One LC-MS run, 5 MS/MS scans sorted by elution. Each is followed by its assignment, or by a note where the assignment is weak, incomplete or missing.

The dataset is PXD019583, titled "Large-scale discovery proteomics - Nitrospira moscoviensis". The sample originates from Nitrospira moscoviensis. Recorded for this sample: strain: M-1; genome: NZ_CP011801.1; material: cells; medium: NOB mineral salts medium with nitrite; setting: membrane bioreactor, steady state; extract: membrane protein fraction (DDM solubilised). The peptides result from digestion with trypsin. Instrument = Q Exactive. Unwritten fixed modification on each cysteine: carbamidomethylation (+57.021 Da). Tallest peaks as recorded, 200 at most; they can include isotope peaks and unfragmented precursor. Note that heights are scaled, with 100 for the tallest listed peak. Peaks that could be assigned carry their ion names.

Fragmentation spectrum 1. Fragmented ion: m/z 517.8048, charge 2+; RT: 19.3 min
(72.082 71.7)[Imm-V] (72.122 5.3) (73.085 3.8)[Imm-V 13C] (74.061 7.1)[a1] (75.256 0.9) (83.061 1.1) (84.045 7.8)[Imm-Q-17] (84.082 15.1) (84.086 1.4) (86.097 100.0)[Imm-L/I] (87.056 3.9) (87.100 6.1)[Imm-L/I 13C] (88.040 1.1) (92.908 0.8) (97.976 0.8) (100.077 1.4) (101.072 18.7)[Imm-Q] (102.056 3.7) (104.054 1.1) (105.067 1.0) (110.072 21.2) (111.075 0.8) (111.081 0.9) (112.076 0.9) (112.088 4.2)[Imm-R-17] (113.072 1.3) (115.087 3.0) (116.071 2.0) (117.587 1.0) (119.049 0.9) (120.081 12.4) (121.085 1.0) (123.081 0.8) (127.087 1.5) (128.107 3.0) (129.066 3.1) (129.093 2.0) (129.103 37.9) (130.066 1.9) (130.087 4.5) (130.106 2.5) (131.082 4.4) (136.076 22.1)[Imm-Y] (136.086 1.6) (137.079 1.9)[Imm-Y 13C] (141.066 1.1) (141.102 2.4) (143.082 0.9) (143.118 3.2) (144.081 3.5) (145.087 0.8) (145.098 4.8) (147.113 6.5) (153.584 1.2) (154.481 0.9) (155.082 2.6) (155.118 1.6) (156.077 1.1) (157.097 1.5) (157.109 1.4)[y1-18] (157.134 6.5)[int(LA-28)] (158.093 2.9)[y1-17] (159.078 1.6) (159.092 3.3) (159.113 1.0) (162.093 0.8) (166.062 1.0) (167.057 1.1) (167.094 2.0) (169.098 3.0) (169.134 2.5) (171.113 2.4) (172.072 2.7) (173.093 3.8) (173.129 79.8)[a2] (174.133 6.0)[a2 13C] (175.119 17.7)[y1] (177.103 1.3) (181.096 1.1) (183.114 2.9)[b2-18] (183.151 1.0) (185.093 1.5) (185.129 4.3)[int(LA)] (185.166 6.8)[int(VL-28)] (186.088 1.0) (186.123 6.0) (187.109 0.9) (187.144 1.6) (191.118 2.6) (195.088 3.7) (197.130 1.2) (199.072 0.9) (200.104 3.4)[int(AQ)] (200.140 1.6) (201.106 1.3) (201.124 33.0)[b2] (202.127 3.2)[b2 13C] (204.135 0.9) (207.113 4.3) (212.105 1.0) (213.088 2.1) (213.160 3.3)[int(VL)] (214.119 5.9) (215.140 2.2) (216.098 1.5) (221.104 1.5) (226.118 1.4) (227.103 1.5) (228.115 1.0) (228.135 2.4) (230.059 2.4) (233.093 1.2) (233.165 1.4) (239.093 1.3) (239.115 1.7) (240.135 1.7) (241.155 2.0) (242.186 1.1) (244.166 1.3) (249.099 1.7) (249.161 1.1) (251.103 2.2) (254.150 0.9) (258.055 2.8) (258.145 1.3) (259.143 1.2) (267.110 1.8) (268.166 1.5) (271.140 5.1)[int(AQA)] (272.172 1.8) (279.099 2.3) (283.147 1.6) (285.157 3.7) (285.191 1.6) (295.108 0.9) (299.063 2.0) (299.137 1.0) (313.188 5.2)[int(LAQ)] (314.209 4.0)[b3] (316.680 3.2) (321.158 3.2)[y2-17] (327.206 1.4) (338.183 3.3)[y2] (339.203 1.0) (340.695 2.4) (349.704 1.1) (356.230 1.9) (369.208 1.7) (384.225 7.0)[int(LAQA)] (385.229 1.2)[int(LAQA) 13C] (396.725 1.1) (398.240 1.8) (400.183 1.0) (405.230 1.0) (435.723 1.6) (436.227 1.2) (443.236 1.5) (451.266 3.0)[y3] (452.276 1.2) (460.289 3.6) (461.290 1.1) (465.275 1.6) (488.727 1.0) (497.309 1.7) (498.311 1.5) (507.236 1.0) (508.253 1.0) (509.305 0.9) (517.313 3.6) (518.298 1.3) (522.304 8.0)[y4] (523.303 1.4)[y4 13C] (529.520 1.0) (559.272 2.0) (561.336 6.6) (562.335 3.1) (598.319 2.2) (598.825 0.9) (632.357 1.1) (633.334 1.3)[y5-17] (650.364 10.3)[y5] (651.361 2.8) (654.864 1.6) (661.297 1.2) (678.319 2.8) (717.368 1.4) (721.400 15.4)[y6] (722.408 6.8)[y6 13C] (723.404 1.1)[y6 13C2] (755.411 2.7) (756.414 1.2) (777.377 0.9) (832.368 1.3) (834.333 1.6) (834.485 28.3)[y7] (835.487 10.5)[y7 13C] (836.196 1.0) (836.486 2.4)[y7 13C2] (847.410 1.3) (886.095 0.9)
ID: TVLAQAIYR
Chance of being right: 0.99
Other contenders: none
Modifications: none
Monoisotopic mass: 1033.5920 Da
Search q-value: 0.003
Protein's organism: Nitrospira moscoviensis
Cleavage: one end was not made by the enzyme

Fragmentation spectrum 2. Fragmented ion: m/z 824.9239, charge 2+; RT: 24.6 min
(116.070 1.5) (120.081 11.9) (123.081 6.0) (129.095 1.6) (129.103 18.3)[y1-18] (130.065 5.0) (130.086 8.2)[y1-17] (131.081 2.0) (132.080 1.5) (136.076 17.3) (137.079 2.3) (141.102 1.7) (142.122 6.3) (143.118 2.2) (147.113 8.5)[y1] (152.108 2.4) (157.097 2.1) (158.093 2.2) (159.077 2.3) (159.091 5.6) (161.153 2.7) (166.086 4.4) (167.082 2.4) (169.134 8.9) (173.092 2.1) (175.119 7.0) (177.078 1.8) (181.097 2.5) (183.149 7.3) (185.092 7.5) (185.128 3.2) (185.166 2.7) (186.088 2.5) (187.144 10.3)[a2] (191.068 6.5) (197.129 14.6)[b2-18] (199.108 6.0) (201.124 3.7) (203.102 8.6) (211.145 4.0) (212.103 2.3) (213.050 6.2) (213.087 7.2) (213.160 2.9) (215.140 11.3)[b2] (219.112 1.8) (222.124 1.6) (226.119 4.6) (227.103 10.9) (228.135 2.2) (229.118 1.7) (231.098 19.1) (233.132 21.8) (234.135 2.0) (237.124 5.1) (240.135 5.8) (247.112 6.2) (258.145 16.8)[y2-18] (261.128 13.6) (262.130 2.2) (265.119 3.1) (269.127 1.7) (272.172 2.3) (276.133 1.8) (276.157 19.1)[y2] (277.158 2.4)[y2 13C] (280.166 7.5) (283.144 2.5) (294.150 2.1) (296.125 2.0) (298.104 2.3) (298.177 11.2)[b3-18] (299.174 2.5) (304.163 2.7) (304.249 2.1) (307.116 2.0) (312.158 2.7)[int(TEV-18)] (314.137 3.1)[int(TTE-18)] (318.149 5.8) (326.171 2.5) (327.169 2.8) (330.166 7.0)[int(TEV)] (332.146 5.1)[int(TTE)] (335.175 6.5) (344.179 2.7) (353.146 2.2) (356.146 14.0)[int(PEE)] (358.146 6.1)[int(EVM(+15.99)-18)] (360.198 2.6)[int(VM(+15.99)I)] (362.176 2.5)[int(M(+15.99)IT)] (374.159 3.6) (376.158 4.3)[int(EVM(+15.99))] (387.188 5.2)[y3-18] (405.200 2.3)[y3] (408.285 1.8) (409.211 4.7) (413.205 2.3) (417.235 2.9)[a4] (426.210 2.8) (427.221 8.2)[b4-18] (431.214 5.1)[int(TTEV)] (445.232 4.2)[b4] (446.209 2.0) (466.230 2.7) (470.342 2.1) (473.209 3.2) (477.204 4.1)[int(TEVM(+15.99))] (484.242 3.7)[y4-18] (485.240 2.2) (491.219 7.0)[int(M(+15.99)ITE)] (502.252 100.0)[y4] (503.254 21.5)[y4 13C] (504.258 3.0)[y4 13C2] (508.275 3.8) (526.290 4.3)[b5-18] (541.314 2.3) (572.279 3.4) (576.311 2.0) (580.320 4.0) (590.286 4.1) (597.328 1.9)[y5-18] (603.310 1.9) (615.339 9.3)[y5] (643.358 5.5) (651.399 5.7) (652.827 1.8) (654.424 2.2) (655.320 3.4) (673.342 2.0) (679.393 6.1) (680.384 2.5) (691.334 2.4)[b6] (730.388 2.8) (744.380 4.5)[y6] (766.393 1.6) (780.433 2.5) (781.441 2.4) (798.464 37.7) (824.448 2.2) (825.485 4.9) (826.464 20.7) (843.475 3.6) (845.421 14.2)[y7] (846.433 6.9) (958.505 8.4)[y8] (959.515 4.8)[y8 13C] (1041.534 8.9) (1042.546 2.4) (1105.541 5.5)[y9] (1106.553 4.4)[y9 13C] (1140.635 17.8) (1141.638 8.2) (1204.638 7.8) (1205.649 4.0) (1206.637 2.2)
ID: LTTEVM(+15.99)ITEIPEEK
Chance of being right: 0.99
Other contenders: none
Modifications: oxidation on M6
Monoisotopic mass: 1647.8277 Da
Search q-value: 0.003
Protein's organism: Nitrospira moscoviensis
Cleavage: one end was not made by the enzyme

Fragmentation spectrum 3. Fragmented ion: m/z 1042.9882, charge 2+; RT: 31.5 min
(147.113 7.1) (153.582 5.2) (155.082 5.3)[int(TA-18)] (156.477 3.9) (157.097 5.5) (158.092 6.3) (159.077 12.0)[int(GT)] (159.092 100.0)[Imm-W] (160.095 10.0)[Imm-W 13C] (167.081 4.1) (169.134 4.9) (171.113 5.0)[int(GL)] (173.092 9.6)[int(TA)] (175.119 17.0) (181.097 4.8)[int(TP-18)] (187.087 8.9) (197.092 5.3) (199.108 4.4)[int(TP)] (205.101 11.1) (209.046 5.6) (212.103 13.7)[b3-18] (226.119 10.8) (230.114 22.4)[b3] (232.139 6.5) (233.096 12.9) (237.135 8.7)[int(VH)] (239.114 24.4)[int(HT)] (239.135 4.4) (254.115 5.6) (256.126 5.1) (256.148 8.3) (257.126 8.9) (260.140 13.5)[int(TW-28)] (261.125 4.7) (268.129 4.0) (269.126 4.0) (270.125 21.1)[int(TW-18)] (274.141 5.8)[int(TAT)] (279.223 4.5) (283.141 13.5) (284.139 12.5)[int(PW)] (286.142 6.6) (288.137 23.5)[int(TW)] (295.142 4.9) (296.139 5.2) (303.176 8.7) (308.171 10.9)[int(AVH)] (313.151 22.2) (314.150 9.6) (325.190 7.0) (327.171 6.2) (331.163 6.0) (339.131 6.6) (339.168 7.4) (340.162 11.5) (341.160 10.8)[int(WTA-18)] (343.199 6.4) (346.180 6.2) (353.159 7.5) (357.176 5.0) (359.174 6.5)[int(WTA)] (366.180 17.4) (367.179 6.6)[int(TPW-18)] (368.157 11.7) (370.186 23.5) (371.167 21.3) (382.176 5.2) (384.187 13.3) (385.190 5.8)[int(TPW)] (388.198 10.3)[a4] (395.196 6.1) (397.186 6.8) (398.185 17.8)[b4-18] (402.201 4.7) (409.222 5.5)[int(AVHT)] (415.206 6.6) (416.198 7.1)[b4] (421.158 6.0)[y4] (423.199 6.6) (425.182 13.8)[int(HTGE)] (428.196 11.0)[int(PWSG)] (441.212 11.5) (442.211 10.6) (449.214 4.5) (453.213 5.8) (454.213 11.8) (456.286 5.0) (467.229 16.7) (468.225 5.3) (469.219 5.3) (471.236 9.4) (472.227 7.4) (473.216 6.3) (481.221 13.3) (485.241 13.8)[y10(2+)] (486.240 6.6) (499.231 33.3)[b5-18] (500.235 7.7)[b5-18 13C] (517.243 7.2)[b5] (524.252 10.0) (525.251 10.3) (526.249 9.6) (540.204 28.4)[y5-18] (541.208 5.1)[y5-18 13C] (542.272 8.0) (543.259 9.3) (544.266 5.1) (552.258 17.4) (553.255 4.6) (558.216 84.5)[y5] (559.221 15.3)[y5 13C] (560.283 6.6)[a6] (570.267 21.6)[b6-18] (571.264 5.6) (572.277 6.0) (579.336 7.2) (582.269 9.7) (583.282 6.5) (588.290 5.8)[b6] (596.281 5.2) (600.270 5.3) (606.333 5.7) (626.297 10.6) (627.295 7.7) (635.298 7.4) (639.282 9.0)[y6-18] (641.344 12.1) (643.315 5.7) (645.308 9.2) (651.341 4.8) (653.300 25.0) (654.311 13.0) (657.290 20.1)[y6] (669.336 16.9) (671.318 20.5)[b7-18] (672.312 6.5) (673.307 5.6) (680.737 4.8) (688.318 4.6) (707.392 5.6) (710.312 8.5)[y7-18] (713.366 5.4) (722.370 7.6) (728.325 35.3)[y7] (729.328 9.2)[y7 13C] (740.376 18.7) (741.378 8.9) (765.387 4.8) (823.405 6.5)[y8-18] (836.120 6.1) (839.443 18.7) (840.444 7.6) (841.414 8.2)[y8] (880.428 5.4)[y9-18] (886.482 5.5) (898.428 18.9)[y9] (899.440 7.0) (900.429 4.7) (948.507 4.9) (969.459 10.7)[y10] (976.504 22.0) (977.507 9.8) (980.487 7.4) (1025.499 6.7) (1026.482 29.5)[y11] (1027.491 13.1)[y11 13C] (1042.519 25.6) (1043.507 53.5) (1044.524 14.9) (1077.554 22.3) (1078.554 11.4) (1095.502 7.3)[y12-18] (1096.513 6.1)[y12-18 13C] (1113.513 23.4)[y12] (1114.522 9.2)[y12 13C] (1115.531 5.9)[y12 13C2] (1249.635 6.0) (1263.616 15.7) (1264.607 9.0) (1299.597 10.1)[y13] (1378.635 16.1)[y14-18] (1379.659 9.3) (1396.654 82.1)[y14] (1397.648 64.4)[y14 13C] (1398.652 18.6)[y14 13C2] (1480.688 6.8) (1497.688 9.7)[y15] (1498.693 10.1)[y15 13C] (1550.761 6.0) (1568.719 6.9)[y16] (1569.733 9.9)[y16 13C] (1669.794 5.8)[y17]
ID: AGTWTATPWSGAGLAVHTGED
Chance of being right: 0.50
Other contenders: AGTWTATPWSGAGIAVHTGED, probability 0.50
These differ only by I and L, which have the same mass.

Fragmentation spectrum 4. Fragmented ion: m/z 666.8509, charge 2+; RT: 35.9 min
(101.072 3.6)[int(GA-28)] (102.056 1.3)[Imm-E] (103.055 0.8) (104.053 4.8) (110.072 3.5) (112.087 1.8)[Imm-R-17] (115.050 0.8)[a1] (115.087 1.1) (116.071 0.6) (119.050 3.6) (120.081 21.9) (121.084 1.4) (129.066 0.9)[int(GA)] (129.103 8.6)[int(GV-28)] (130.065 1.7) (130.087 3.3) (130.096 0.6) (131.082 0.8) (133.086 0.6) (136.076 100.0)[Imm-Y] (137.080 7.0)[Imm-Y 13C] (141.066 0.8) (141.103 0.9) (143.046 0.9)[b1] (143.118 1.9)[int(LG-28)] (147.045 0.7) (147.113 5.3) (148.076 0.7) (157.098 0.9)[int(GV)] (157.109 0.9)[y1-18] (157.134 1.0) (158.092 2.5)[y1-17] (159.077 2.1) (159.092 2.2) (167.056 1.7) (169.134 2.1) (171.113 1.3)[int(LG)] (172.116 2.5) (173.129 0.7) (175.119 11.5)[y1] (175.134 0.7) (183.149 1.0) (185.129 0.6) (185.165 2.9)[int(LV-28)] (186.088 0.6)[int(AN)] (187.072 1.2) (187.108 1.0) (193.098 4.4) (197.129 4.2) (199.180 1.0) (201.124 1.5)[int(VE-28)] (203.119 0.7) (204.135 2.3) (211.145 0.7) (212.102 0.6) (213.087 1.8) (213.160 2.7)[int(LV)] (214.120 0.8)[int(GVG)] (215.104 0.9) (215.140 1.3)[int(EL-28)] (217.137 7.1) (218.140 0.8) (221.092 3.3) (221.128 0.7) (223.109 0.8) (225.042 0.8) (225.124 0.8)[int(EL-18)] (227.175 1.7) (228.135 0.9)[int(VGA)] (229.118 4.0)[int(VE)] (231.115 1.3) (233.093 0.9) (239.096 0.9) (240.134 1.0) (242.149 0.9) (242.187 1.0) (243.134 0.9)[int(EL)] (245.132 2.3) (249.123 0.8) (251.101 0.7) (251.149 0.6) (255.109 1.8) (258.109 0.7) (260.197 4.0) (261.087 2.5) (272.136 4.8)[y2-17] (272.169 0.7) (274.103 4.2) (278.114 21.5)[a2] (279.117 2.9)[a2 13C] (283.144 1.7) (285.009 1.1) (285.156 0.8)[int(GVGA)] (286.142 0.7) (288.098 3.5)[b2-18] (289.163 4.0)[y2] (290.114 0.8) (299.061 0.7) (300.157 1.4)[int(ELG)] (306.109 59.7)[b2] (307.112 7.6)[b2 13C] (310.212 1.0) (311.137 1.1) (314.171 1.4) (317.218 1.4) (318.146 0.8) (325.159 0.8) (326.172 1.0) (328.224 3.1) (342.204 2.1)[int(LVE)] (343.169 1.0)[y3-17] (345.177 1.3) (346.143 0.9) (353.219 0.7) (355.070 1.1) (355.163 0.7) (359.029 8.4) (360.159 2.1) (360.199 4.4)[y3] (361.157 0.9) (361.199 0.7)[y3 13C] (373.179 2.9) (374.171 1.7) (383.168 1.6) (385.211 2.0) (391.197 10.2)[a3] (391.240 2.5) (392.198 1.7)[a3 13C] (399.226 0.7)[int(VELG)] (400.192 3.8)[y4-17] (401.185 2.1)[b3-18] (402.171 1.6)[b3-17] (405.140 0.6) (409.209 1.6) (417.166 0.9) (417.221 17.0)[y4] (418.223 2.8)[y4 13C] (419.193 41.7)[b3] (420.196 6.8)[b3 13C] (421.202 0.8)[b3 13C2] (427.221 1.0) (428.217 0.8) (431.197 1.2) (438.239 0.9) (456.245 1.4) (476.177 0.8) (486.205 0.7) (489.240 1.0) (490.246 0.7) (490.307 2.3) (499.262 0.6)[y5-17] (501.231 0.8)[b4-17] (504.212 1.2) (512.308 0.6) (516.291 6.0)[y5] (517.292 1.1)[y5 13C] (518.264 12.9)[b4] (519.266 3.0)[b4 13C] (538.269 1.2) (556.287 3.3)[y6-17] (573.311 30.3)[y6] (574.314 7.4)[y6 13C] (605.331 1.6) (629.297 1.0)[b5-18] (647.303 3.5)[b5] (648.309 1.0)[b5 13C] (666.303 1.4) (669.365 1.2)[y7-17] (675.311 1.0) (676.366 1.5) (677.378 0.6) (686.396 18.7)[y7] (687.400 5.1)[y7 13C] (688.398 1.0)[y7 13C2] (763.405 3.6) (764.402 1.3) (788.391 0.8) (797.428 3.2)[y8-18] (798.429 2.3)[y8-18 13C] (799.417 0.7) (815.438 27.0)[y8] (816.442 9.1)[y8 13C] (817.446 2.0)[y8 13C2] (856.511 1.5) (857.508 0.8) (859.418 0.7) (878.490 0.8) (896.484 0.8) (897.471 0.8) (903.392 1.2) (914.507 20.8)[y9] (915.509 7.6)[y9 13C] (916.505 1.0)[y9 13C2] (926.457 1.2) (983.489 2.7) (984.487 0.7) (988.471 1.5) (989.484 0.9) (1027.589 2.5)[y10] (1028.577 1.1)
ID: (+27.99)-NYLVELGVGANR
Chance of being right: 0.90
Other contenders: none
Modifications: formylation on the N-terminus
Monoisotopic mass: 1331.6834 Da
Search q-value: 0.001
Protein's organism: Nitrospira moscoviensis

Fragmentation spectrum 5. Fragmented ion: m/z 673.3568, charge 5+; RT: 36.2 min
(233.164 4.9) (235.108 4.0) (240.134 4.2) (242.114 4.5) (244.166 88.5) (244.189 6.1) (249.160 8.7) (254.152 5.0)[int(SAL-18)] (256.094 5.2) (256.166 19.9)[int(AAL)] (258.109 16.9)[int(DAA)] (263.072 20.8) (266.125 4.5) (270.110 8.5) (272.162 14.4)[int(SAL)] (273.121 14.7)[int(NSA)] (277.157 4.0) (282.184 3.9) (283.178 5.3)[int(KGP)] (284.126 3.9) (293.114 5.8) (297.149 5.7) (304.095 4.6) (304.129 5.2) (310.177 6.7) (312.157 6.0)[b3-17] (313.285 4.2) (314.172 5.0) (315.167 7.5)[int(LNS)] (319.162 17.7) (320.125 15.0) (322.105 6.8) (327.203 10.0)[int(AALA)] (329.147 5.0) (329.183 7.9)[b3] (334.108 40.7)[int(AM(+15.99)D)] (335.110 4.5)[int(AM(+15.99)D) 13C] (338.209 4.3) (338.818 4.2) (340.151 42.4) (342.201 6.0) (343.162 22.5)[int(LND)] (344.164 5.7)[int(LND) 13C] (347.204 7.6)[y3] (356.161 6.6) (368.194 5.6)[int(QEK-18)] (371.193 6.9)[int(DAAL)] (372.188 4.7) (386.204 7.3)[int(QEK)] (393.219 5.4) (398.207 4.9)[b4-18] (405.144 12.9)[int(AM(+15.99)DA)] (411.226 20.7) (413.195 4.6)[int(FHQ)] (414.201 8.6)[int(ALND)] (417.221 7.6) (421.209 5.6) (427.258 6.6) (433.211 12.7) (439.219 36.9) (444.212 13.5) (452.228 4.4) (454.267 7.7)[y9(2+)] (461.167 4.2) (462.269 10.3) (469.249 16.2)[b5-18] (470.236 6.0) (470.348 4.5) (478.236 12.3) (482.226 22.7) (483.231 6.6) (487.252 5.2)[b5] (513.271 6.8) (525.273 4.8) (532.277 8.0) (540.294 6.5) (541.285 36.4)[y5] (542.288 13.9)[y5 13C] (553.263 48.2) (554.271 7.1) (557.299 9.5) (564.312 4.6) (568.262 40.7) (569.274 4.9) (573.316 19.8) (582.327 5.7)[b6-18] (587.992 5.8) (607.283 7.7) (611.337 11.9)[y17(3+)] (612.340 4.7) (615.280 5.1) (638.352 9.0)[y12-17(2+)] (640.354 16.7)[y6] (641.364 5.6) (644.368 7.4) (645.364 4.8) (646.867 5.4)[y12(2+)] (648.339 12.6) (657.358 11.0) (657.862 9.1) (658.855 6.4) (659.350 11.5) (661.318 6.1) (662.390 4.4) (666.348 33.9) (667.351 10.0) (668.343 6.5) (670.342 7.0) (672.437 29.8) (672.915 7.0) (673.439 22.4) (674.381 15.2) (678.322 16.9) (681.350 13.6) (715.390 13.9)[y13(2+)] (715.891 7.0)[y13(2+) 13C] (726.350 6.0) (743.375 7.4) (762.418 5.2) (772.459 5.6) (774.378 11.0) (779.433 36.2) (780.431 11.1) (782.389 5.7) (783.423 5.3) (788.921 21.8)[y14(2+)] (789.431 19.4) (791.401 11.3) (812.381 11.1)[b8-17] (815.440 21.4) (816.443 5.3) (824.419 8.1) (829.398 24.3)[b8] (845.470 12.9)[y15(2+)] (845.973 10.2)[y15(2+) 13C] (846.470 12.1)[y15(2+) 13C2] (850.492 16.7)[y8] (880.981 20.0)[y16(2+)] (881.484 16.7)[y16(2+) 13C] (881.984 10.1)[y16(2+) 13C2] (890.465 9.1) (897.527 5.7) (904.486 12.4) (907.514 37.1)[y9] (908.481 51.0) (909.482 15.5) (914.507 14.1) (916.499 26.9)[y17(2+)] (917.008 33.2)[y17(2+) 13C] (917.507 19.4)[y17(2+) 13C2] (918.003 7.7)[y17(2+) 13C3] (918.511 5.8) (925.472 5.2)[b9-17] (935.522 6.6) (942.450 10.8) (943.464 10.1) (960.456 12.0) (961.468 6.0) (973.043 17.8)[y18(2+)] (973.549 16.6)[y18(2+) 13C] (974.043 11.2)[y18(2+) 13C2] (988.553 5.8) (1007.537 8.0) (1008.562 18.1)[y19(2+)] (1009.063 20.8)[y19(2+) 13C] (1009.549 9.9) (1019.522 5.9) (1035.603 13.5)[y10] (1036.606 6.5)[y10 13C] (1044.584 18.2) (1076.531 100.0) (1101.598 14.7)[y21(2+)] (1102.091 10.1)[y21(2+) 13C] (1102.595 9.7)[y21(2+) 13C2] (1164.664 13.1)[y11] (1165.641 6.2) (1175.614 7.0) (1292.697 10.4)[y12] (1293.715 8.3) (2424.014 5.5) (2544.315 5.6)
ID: TLNSALNDLAM(+15.99)DAALAAIFHQEKGPLVGHTAR at M+1
Chance of being right: 0.98
Other contenders: none
Modifications: oxidation on M11
Monoisotopic mass: 3360.7249 Da
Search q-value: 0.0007
Protein's organism: Nitrospira moscoviensis